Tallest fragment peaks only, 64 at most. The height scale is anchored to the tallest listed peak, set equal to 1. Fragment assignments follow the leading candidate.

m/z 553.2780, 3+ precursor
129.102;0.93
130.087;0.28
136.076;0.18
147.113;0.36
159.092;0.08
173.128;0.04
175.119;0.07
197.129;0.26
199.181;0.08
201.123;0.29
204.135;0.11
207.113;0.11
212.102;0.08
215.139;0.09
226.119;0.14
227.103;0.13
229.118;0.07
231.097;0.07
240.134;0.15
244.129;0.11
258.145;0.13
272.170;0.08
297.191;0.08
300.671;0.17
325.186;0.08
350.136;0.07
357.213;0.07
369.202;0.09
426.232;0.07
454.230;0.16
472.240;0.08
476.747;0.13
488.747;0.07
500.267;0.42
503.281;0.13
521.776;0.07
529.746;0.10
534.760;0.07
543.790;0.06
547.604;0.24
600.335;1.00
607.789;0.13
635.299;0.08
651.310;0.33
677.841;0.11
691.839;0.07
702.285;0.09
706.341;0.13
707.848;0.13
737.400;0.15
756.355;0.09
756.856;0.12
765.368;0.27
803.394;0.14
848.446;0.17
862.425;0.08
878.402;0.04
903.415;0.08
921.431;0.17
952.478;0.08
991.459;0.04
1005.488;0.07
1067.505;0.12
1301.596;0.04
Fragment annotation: [(147.113, "y1 +K"), (503.281, "y5"), (600.335, "y6 +P"), (300.671, "y6²⁺"), (737.400, "y7 +H"), (369.202, "y7²⁺"), (952.478, "y9 +SQ"), (476.747, "y9²⁺"), (1067.505, "y10 +D"), (607.789, "y11²⁺ +F"), (1301.596, "y12 +S"), (651.310, "y12²⁺"), (707.848, "y13²⁺ +I"), (472.240, "y13³⁺"), (765.368, "y14²⁺ +D"), (244.129, "b2 +KD"), (357.213, "b3 +I"), (706.341, "b6 +SFD"), (921.431, "b8 +SQ"), (529.746, "b9²⁺ +H"), (635.299, "b12²⁺ +PGG"), (691.839, "b13²⁺ +L"), (756.355, "b14²⁺ +E"), (129.102, "y1-H2O"), (130.087, "y1-NH3"), (258.145, "y2-H2O"), (756.856, "y14-NH3²⁺"), (226.119, "b2-H2O"), (227.103, "b2-NH3"), (426.232, "b4-H2O"), (903.415, "b8-H2O"), (547.604, "precursor-NH3³⁺"), (173.128, "internal IS-CO"), (201.123, "internal IS"), (212.102, "internal PGG"), (229.118, "internal DI"), (325.186, "internal PGGL"), (350.136, "internal SFD"), (454.230, "internal PGGLE")]
Sequences that fit: {"KDISFDSQHPGGLEK": "high"}
PTMs: none
Elemental formula: C72H112N20O25
Precursor mass error: +0.9 ppm
Bonds covered: 12 of 14
Measured neutral mass: 1656.812 Da
Residues the ladder does not order: S7-Q8

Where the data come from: The sample material stems from Psylliodes chrysocephalus. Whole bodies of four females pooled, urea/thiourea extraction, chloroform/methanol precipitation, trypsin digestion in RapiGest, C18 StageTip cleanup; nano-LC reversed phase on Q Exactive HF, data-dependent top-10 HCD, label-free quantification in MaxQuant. Experimental condition: material: whole body, adult females (pool of 4). Proteolytic enzyme: trypsin. The fragmentation method was HCD.